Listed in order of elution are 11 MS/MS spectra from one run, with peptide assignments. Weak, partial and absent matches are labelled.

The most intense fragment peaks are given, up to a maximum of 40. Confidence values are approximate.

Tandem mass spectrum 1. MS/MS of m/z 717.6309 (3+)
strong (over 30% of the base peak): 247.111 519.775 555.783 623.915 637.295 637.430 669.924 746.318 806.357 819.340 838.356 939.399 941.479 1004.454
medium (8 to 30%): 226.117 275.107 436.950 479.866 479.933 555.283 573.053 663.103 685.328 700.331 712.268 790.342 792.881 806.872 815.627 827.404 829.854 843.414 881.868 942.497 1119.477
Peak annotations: y7 (819.340); y9 (1004.454); y10 (1119.477); y13(2+) (746.318); y15(2+) (838.356); y16(2+) (881.868); b2 (275.107); y15-64(2+) (806.357); y15-17(2+) (829.854); a2 (247.111)
ID: LC[+58.0055]NSPSPQM[+15.9949]N[+0.9840]GKPC[+58.0055]EGEAR (medium) or LC[+58.0055]NSPSP[+15.9949]QMN[+0.9840]GKPC[+58.0055]EGEAR (very low)
Positional isomers that this scan does not fully resolve.

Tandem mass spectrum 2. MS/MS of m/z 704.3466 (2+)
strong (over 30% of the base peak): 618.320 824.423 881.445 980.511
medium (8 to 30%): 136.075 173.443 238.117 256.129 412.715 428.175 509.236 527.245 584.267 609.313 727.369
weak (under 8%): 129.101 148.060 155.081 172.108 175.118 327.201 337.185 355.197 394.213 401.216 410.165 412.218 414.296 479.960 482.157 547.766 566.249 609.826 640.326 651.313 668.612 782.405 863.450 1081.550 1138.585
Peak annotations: y1 (175.118); y7 (727.369); y8 (824.423); y8(2+) (412.715); y9 (881.445); y10 (980.511); y11 (1081.550); y12 (1138.585); y13(2+) (618.320); b5 (428.175); b6 (527.245); b7 (584.267); y13-18(2+) (609.313); b5-18 (410.165); b6-18 (509.236); b7-18 (566.249); internal PG (155.081); internal PGT-18 (238.117); internal PGT (256.129); internal PGTV (355.197); internal PGTVG (412.218)
ID: GDPGTVGPP[+15.9949]GPVGER (medium)

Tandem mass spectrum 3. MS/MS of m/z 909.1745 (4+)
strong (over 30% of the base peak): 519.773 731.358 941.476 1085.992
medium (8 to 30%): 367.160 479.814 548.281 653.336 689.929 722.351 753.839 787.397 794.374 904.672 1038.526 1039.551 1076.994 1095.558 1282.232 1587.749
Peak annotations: y8 (787.397); y10 (941.476); y11 (1038.526); y11(2+) (519.773); y12 (1095.558); y12(2+) (548.281); y16(2+) (731.358); b7 (653.336); b18 (1587.749); b18(2+) (794.374); b24(2+) (1085.992); y16-18(2+) (722.351); b24-18(2+) (1076.994); internal PGPD (367.160)
ID: VGDRGPAGPPGGPGDKGDPGEDGQPGPDGPPGPAGTTGQR at M+2 (low)

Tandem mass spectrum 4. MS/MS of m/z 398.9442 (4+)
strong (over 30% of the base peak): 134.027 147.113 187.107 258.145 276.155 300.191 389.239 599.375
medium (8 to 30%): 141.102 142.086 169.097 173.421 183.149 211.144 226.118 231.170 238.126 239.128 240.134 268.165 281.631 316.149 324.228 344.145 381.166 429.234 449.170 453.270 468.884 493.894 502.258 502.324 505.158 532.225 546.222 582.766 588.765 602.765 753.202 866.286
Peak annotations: y1 (147.113); y2 (276.155); y3 (389.239); y4 (502.324); y5 (599.375); y8(2+) (502.258); y9(2+) (582.766); y11(3+) (493.894); b2 (300.191); b3 (429.234); b6 (866.286); b8(2+) (546.222); b9(2+) (602.765); y2-18 (258.145); b2-17(2+) (142.086); internal PL-28 (183.149); internal PL (211.144); internal K[+58.0055]E (316.149); internal PLL (324.228); internal PLLE (453.270)
ID: LK[+58.0055]EC[+58.0055]C[+58.0055]DKPLLEK (medium)

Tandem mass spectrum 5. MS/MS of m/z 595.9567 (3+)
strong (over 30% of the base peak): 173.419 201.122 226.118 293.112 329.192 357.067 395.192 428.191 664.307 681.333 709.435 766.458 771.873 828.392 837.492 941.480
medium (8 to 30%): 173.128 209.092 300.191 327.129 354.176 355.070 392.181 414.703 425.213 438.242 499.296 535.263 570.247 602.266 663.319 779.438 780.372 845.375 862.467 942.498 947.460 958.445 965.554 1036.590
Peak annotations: y4 (438.242); y6 (681.333); y7 (828.392); y7(2+) (414.703); y8 (941.480); y13(2+) (771.873); b5 (570.247); b7 (845.375); b8 (958.445); y5-18 (535.263); y6-18 (663.319); y6-17 (664.307); b2-18 (226.118); internal PDN (327.129)
ID: DKPDNFQLFQS[+27.9949]PHGK (low)

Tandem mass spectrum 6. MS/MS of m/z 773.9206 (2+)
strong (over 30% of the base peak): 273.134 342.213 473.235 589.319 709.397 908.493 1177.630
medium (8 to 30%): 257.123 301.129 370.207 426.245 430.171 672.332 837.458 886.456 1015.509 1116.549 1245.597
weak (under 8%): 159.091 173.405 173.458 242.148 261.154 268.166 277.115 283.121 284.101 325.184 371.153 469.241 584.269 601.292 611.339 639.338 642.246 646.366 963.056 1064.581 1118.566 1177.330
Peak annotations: y4 (426.245); y7 (709.397); y9 (837.458); y10 (908.493); y12 (1064.581); y13 (1177.630); y13(2+) (589.319); b4 (257.123); b5 (370.207); b8 (639.338); a5 (342.213); internal AGL (242.148); internal GLP (268.166); internal GLPG (325.184); internal P[+15.9949]GVAGA (469.241)
ID: GAAGLP[+15.9949]GVAGAP[+15.9949]GLPGPR (low)

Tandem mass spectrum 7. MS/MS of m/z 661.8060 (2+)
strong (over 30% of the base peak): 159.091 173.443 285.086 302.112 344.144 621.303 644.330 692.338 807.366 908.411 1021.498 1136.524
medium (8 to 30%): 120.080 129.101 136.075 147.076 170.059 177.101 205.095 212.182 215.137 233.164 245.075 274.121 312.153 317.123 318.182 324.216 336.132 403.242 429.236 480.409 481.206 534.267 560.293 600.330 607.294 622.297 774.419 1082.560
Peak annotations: y2 (336.132); y4 (534.267); y5 (621.303); y6 (692.338); y7 (807.366); y8 (908.411); y9 (1021.498); y10 (1136.524); b2 (302.112); a2 (274.121); internal LT (215.137); W immonium (159.091)
ID: WDLTDASVVC[+58.0055]R (high)

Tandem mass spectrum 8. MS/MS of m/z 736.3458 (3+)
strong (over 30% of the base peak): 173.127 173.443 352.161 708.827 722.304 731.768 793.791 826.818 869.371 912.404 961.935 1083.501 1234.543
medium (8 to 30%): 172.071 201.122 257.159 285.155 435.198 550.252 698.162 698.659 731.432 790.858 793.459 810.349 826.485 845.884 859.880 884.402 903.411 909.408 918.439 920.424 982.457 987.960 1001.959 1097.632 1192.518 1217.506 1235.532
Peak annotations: y15(2+) (790.858); y17(2+) (912.404); y18(2+) (961.935); b2 (172.071); b3 (285.155); b18(2+) (920.424); b19(2+) (1001.959); y5-17 (550.252); a3 (257.159)
ID: GNIVGWGVTEIQPHGGAQYVS and a calcium ion in place of two protons (+37.947 Da), position not fixed by the fragments (low)

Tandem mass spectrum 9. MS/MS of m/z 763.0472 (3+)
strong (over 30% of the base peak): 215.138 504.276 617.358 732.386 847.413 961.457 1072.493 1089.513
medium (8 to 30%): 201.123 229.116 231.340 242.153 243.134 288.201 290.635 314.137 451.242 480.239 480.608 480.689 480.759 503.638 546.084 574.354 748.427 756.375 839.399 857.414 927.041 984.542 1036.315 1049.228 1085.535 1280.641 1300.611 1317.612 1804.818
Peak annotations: y2 (288.201); y4 (504.276); y5 (617.358); y6 (732.386); y7 (847.413); y8 (961.457); y9 (1089.513); y11 (1317.612); b2 (243.134); b8 (857.414); b10 (1085.535); y9-17 (1072.493); y11-17 (1300.611); a2 (215.138); internal IS (201.123); internal LD (229.116)
ID: EISPDTTLLDLQNN[+0.9840]DISELR (high)

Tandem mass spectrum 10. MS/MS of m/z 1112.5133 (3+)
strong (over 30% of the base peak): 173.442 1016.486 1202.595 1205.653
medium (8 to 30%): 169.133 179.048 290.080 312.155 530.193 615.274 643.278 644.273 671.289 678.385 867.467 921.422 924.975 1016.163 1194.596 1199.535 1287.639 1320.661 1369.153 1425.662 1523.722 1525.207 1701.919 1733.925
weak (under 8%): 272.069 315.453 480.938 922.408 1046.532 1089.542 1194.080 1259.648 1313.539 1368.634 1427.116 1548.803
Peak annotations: y6 (678.385); y11 (1205.653); y12 (1320.661); y14 (1548.803); y16 (1733.925); y16(2+) (867.467); y17(2+) (924.975); y20(2+) (1089.542); y22(2+) (1202.595); y24(2+) (1287.639); y26(2+) (1425.662); y28(2+) (1523.722); b2 (290.080); y22-17(2+) (1194.080); b2-18 (272.069); internal PVD (312.155); internal PVDC[+58.0055]G (530.193); internal PVDC[+58.0055]GI (643.278); internal PESIEN[+0.9840] (671.289)
ID: C[+58.0055]QPVDC[+58.0055]GIPESIEN[+0.9840]GKVEDPESTLFGSVIR (fairly high)

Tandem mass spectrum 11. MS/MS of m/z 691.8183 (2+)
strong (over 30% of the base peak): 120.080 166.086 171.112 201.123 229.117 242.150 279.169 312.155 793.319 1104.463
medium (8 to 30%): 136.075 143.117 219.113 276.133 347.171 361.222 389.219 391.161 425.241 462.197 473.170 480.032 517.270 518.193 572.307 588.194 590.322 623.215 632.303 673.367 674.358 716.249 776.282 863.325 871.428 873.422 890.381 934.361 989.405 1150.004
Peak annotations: y1 (166.086); y2 (279.169); y5 (590.322); b2 (171.112); b3 (242.150); b4 (389.219); b5 (517.270); b6 (632.303); b7 (793.319); b8 (890.381); b10 (1104.463); y5-18 (572.307); b7-17 (776.282); a2 (143.117); a4 (361.222); internal DL-28 (201.123); internal AF (219.113); internal DL (229.117); internal FQ (276.133); internal PVD (312.155); internal AFQ (347.171); internal FQD (391.161); internal PVDL (425.241); internal AFQD (462.197); internal DC[+58.0055]PV (473.170); F immonium (120.080)
ID: AVAFQDC[+58.0055]PVDLF (high)

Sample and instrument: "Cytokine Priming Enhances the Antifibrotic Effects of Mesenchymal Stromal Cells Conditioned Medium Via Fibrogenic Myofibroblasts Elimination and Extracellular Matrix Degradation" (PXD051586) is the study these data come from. Species sampled: Homo sapiens. Digestion protease: trypsin. These spectra were measured on Orbitrap Fusion.